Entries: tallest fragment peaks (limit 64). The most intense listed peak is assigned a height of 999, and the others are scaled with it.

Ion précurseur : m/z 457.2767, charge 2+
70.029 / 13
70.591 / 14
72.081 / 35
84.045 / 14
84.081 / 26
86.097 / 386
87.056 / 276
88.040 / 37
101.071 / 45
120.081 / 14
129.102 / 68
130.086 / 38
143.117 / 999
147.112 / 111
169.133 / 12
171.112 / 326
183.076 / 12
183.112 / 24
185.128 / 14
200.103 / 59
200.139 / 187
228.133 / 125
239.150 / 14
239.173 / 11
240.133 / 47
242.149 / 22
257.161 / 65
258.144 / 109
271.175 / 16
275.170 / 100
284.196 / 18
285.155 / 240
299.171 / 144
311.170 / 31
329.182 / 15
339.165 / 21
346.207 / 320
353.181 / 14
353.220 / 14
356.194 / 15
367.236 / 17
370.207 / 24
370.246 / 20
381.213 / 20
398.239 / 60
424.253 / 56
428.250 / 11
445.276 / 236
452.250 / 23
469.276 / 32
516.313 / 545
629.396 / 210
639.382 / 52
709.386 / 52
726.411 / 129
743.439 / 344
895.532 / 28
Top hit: GLNLAVAQK [almost certain]
Formula: C40H72N12O12 | Precursor mass error: -0.5 ppm | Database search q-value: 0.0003 | Organism: Flavobacterium johnsoniae | Measured neutral mass: 912.539 Da | Order taken from the database: G1-L2
Peak assignments:
147.11: y1
275.17: y2
346.21: y3
445.28: y4
516.31: y5
629.40: y6
743.44: y7
171.11: b2
285.16: b3
398.24: b4
469.28: b5
639.38: b7
129.10: y1-H2O
130.09: y1-NH3
258.14: y2-NH3
329.18: y3-NH3
428.25: y4-NH3
726.41: y7-NH3
381.21: b4-NH3
452.25: b5-NH3
143.12: a2
257.16: a3
370.25: a4
185.13: LA internal
200.10: AQ internal
200.14: LN-CO internal
228.13: LN internal
242.15: AVA internal
284.20: LAV internal
299.17: NLA internal
370.21: AVAQ internal
72.08: immonium V
84.05: immonium Q-NH3
84.08: immonium K-NH3
86.10: immonium L/I
87.06: immonium N
101.07: immonium Q

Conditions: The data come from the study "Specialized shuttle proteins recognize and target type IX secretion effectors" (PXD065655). The sample was obtained from Flavobacterium johnsoniae. Recorded for this sample: strain: CJ1827 (streptomycin-resistant derivative of ATCC 17061); material: cell lysate; medium: Casitone Yeast Extract (CYE); extract: anti-GFP co-immunoprecipitation after DSSO cross-linking. Protein digestion was performed with trypsin. Mass spectrometer: Q Exactive Plus. Peaks come from MaxQuant's processed lists, in which most multiply charged fragments are given as 1+.